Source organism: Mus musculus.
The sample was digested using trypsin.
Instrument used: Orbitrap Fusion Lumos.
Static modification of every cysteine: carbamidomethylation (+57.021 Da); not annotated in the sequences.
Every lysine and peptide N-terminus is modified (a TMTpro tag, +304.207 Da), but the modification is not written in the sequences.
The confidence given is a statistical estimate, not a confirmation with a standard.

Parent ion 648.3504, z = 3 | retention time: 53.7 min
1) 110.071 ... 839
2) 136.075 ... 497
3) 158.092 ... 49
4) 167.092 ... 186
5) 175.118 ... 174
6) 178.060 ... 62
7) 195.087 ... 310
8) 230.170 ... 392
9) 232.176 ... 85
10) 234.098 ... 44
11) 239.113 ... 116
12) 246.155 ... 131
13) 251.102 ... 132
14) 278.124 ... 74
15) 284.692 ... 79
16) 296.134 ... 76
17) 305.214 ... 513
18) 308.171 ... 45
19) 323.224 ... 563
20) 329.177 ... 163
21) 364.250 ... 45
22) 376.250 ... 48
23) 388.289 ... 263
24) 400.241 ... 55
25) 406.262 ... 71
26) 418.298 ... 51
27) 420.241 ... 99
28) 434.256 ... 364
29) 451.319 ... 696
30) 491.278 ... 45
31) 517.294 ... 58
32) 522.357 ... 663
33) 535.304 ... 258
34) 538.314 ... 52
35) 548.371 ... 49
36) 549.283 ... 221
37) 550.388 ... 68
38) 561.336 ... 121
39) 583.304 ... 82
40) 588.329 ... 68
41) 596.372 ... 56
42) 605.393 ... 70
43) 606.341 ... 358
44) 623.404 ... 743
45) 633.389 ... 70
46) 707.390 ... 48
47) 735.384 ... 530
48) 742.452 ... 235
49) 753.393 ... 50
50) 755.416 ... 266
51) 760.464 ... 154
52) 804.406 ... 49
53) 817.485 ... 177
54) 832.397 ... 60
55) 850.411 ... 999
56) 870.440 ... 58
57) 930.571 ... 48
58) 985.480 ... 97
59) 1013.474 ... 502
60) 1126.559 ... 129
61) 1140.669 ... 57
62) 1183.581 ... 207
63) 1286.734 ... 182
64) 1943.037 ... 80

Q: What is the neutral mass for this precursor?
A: From (m/z − 1.00728) × 3 we get 1942.029 Da.

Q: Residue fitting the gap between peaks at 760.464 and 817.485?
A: Peak-to-peak difference 57.021; matches glycine (G), residue mass 57.021.

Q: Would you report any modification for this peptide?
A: Yes, the peptide bears deamidation on N5.

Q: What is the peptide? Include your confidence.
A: ETAEN[Deamidated]YLGHTAK
Probability correct: 99%

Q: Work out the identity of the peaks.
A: immonium H = 110.071, immonium Y = 136.075, GH-28 internal = 167.092, GH internal = 195.087, HT internal = 239.113, GHT-18 internal = 278.124, GHT internal = 296.134, intact tag = 305.214, LGH internal = 308.171, y5-18^2+ = 400.241, a1 = 406.262, b1 = 434.256, y1 = 451.319, b2-18 = 517.294, y2 = 522.357, b2 = 535.304, y7-18^2+ = 538.314, b3-18 = 588.329, y3-18 = 605.393, b3 = 606.341, y3 = 623.404, a4 = 707.390, b4 = 735.384, y4-18 = 742.452, y4 = 760.464, y5 = 817.485, b5-18 = 832.397, b5 = 850.411, y6 = 930.571, a6 = 985.480, b6 = 1013.474, b7 = 1126.559, b8 = 1183.581, precursor = 1943.037

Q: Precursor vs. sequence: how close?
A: That is an error of 0.0 ppm, since the calculated m/z is 648.3504.